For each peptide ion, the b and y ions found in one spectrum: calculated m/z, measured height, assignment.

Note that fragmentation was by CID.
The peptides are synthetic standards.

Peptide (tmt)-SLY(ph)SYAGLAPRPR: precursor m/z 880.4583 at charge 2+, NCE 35
BEGIN PEAKS
272.1717;140 y2
317.2022;210 b1
428.2728;30 y3
430.2863;370 b2
500.7880;40 y9++
525.3256;789 y4
544.3040;80 y10++
596.3627;799 y5
665.8188;50 y11++
673.3160;370 b3
709.4468;200 y6
722.3608;180 y12++
744.8761;320 b11++
760.3480;200 b4
766.4683;759 y7
793.4025;519 b12++
837.5054;519 y8
923.4113;320 b5
994.4484;659 b6
1000.5687;280 y9
1051.4698;320 b7
1087.6007;390 y10
1164.5540;999 b8
1235.5911;979 b9
1330.6304;310 y11
1332.6438;50 b10
1443.7145;190 y12
1488.7450;320 b11
1585.7977;130 b12
END PEAKS

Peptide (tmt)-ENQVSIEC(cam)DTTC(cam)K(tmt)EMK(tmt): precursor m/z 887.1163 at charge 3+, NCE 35
BEGIN PEAKS
359.2128;110 b1
376.2757;150 y1
473.2557;90 b2
497.3120;50 y4++
507.3162;140 y2
577.3273;60 y5++
601.3143;260 b3
627.8511;90 y6++
636.3588;100 y3
678.3750;999 y7++
700.3827;230 b4
735.8885;70 y8++
787.4147;160 b5
815.9038;230 y9++
900.4988;90 b6
936.9671;100 y11++
980.4832;360 y12++
993.6167;50 y4
1012.4951;100 b13++
1029.5414;240 b7
1077.0164;260 b14++
1094.0466;50 y14++
1142.5366;170 b15++
1151.0681;230 y15++
1153.6473;90 y5
1189.5720;30 b8
1254.6951;120 y6
1304.5990;330 b9
1355.7427;40 y7
1405.6467;10 b10
1470.7697;20 y8
1506.6943;10 b11
1630.8003;20 y9
1759.8429;20 y10
END PEAKS

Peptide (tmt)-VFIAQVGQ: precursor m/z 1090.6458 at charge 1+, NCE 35
BEGIN PEAKS
329.2386;30 b1
476.3070;160 b2
502.2620;10 y5
589.3911;240 b3
615.3461;10 y6
660.4282;270 b4
762.4145;30 y7
788.4868;689 b5
887.5552;999 b6
944.5767;649 b7
END PEAKS

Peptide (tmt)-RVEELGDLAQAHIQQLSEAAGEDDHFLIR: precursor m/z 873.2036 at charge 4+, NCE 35
BEGIN PEAKS
274.6814;27 y4++
288.2030;53 y2
307.6948;27 b3++
343.2108;160 y5++
348.8418;13 y8+++
367.8490;40 y9+++
372.2161;67 b4++
386.2713;67 b1
391.5280;40 y10+++
400.7243;67 y6++
401.2871;173 y3
415.2070;40 y11+++
428.7581;40 b5++
457.2689;93 b6++
458.2378;133 y7++
485.3397;53 b2
487.2319;53 y13+++
514.7823;67 b7++
516.9492;213 b12+++
522.7591;40 y8++
524.9266;40 y14+++
548.3555;333 y4
554.6439;120 b13+++
567.6128;40 y15+++
586.7884;200 y10++
597.3301;240 b14+++
610.2990;67 y16+++
614.3823;160 b3
622.3069;306 y11++
647.9937;120 y17+++
670.8722;426 b10++
685.4144;453 y5
686.8282;240 y12++
693.6800;226 y18+++
706.3907;306 b11++
706.7217;626 b17+++
717.3590;213 y19+++
730.3442;213 y13++
749.7359;306 b18+++
760.0452;120 y20+++
774.9202;240 b12++
783.7242;360 y21+++
786.8863;293 y14++
797.0939;213 b20+++
800.4413;453 y6
816.1011;386 b21+++
821.4189;493 y22+++
831.4623;693 b13++
850.9156;453 y15++
856.5090;386 b5
859.1153;679 b22+++
859.7612;253 y23+++
878.7684;107 y24+++
895.4915;346 b14++
897.4576;373 b23+++
913.5305;107 b6
914.9448;253 y16++
915.4683;613 y7
916.4631;373 y25+++
935.7999;266 b24+++
959.5208;706 b15++
971.4869;373 y17++
981.4863;333 b25+++
1002.4915;160 y27+++
1016.0629;679 b16++
1028.5574;440 b7
1035.5143;240 y28+++
1040.0164;413 y18++
1044.5109;373 y8
1059.5789;266 b17++
1068.2037;240 b27+++
1075.5349;306 y19++
1101.5323;999 y9
1105.8984;773 b28+++
1124.1002;226 b18++
1139.5642;186 y20++
1141.6415;107 b8
1159.6188;426 b19++
1172.5695;533 y10
1175.0828;293 y21++
1195.1373;320 b20++
1212.6786;146 b9
1223.6481;213 b21++
1231.6248;573 y22++
1243.6066;320 y11
1288.1693;53 b22++
1289.1382;133 y23++
1317.6489;40 y24++
1340.7372;80 b10
1345.6827;133 b23++
1372.6492;120 y12
1374.1910;107 y25++
1403.1963;107 b24++
1411.7743;173 b11
1438.7123;13 y26++
1459.6812;200 y13
1471.7257;13 b25++
1503.2336;13 y27++
1548.8331;13 b12
1552.7678;13 y28++
1572.7653;80 y14
1700.8239;13 y15
END PEAKS

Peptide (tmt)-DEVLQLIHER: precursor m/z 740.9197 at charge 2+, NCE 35
BEGIN PEAKS
304.1616;71 y2
345.1971;749 b1
441.2205;250 y3
474.2397;714 b2
554.3045;250 y4
568.8248;36 y9++
573.3082;642 b3
589.3425;321 b8++
653.8638;357 b9++
667.3886;392 y5
686.3922;500 b4
795.4471;428 y6
814.4508;785 b5
908.5312;642 y7
927.5349;928 b6
1007.5997;642 y8
1040.6189;999 b7
1136.6422;642 y9
1177.6779;143 b8
1306.7205;500 b9
END PEAKS

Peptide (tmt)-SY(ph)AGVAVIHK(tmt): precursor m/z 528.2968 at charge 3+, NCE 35
BEGIN PEAKS
257.1710;569 y2++
313.7130;330 y3++
363.2472;180 y4++
376.2757;599 y1
398.7657;210 y5++
448.3000;30 y6++
476.8107;20 y7++
512.3292;110 y8++
513.3347;999 y2
604.3073;220 b9++
626.4187;340 y3
631.2690;20 b3
688.2905;110 b4
725.4871;60 y4
787.3589;270 b5
796.5242;20 y5
858.3960;450 b6
957.4644;350 b7
1070.5485;190 b8
END PEAKS

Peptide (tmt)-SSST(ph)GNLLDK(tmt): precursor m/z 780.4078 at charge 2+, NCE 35
BEGIN PEAKS
317.2022;30 b1
376.2757;709 y1
404.2343;20 b2
444.7712;20 y6++
491.3027;180 y2
604.3867;130 y3
622.3102;10 y9++
672.2803;70 b4
717.4708;310 y4
729.3018;80 b5
831.5137;60 y5
843.3447;80 b6
888.5352;999 y6
956.4288;110 b7
1069.5492;120 y7
1156.5812;20 y8
1184.5398;340 b9
1243.6133;30 y9
END PEAKS

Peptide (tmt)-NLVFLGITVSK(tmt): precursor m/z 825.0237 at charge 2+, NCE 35
BEGIN PEAKS
344.2131;370 b1
376.2757;360 y1
457.2972;579 b2
463.3078;410 y2
473.8104;30 y7++
547.3445;20 y8++
556.3656;819 b3
562.3762;310 y3
596.8788;10 y9++
663.4238;609 y4
703.4340;889 b4
776.5079;240 y5
833.5294;659 y6
873.5396;420 b6
946.6135;569 y7
986.6236;400 b7
1087.6713;290 b8
1093.6819;999 y8
1186.7397;40 b9
1192.7502;380 y9
1273.7717;130 b10
1305.8344;130 y10
END PEAKS

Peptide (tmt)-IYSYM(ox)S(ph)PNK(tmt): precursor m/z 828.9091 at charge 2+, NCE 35
BEGIN PEAKS
343.2543;100 b1
376.2757;150 y1
490.3187;20 y2
506.3176;120 b2
576.2539;10 y7++
587.3714;999 y3
593.3496;60 b3
657.7856;20 y8++
754.3698;30 y4
756.4130;210 b4
901.4052;20 y5
903.4484;60 b5
1064.4685;20 y6
1070.4468;20 b6
1151.5005;50 y7
1281.5424;60 b8
1314.5638;60 y8
END PEAKS

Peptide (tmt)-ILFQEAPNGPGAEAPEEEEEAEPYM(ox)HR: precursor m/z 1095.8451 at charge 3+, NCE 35
BEGIN PEAKS
343.2543;20 b1
456.3383;30 b2
459.2133;20 y3
460.2082;20 y7++
524.7295;20 y8++
589.2507;20 y9++
603.4067;70 b3
653.7720;30 y10++
718.2933;50 y11++
719.3293;500 y5
731.4653;100 b4
782.8146;30 y12++
831.3411;270 y13++
848.3719;140 y6
860.5079;280 b5
866.8596;130 y14++
919.4091;130 y7
931.5450;999 b6
966.8995;30 y16++
995.4102;70 y17++
1028.5978;30 b7
1043.9365;170 y18++
1048.4517;130 y8
1072.4473;130 y19++
1129.4688;30 y20++
1142.6407;190 b8
1177.4943;410 y9
1199.6622;210 b9
1213.5137;110 y22++
1278.0350;30 y23++
1306.5369;50 y10
1342.0643;20 y24++
1353.7365;80 b11
1415.5985;80 y25++
1424.7736;70 b12
1435.5795;40 y11
1472.1405;60 y26++
1553.8162;230 b13
1556.2081;90 b26++
1564.6221;100 y12
1624.8533;360 b14
1661.6748;340 y13
1732.7119;110 y14
1850.9486;30 b16
1861.7545;30 y15
1979.9912;10 b17
END PEAKS

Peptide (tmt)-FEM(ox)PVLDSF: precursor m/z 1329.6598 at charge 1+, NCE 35
BEGIN PEAKS
377.2386;10 b1
506.2812;177 b2
653.3166;166 b3
677.3505;42 y6
750.3694;10 b4
824.3859;21 y7
849.4378;146 b5
962.5219;198 b6
1077.5488;999 b7
1164.5808;229 b8
END PEAKS

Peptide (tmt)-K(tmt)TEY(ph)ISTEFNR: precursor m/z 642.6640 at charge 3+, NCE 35
BEGIN PEAKS
289.1619;10 y2
294.2177;60 b1++
344.7415;50 b2++
409.2628;130 b3++
436.2303;230 y3
530.7776;110 b4++
565.2729;60 y4
587.4281;120 b1
619.7581;30 y9++
630.8357;999 b6++
666.3206;50 y5
681.3596;20 b7++
688.4758;20 b2
745.8809;270 b8++
753.3526;110 y6
819.4150;80 b9++
866.4366;100 y7
876.4365;330 b10++
1109.4663;60 y8
1238.5089;20 y9
1339.5566;30 y10
END PEAKS

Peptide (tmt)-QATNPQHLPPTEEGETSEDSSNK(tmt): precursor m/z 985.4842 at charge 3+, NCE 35
BEGIN PEAKS
358.2288;10 b1
376.2757;30 y1
490.3187;40 y2
503.7670;140 b7++
530.3136;20 b3
560.3090;90 b8++
644.3565;90 b4
664.3827;80 y4
741.4092;20 b5
772.4069;20 b12++
779.4097;30 y5
836.9282;40 b13++
869.4678;140 b6
908.4523;20 y6
918.4208;999 y15++
929.9603;40 b15++
974.9629;10 y16++
995.4843;20 y7
1006.5267;130 b7
1043.4923;20 y17++
1088.5215;20 b18++
1096.5320;40 y8
1119.6108;350 b8
1146.0349;90 b19++
1156.0480;10 y19++
1225.5746;10 y9
1282.5961;30 y10
1290.0884;10 b22++
1299.1118;20 y22++
1411.6387;20 y11
1738.7816;20 y14
1835.8345;90 y15
END PEAKS

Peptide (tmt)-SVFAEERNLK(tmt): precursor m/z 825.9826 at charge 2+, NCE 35
BEGIN PEAKS
317.2022;260 b1
376.2757;529 y1
416.2707;250 b2
444.7769;100 y5++
489.3598;140 y2
544.8167;90 y7++
563.3391;240 b3
581.8063;150 b8++
603.4027;360 y3
618.3509;150 y8++
634.3762;410 b4
638.3484;80 b9++
667.8851;140 y9++
759.5038;769 y4
763.4188;999 b5
888.5464;979 y5
892.4614;569 b6
1017.5891;120 y6
1048.5625;180 b7
1088.6261;340 y7
1162.6053;120 b8
1235.6946;509 y8
1275.6895;280 b9
1334.7629;360 y9
END PEAKS